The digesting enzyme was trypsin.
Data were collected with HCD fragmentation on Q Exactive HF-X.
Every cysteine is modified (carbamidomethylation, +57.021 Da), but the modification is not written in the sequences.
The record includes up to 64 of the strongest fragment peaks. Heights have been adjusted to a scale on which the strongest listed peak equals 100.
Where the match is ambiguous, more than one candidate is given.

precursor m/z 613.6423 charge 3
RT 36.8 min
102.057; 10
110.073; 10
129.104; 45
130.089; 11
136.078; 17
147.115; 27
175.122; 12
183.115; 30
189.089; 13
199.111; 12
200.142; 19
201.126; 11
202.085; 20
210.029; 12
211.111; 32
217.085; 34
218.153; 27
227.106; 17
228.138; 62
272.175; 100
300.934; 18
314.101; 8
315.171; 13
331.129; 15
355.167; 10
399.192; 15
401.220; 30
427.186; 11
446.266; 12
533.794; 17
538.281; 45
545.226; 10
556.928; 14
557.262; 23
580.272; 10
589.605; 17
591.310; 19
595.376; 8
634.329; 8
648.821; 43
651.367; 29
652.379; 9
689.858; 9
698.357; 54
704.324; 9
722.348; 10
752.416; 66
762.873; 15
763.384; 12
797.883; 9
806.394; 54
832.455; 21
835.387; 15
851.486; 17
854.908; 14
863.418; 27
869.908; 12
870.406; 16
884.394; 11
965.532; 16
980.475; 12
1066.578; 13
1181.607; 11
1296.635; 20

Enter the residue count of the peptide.
Residue count: 16.

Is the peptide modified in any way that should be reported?
No, none to report.

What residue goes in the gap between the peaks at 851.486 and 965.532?
Gap 114.046: asparagine (N), residue mass 114.043.

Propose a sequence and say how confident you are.
INSEVDDTNVTLHEPR
Estimated probability: 99%

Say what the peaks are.
102.057 (immonium E), 110.073 (immonium H), 175.122 (y1), 183.115 (internal-VT-H2O), 189.089 (internal-SE-CO), 199.111 (internal-EP-CO), 200.142 (a2), 201.126 (internal-VT), 202.085 (internal-NS), 211.111 (b2-NH3), 217.085 (internal-SE), 227.106 (internal-EP), 228.138 (b2), 272.175 (y2), 315.171 (b3), 331.129 (internal-NSE), 401.220 (y3), 427.186 (b4-NH3), 533.794 (y9++), 538.281 (y4), 591.310 (y10++), 648.821 (y11++), 651.367 (y5), 698.357 (y12++), 752.416 (y6), 762.873 (y13++), 797.883 (y14-NH3++), 806.394 (y14++), 851.486 (y7), 854.908 (y15-NH3++), 863.418 (y15++), 965.532 (y8), 1066.578 (y9), 1181.607 (y10), 1296.635 (y11)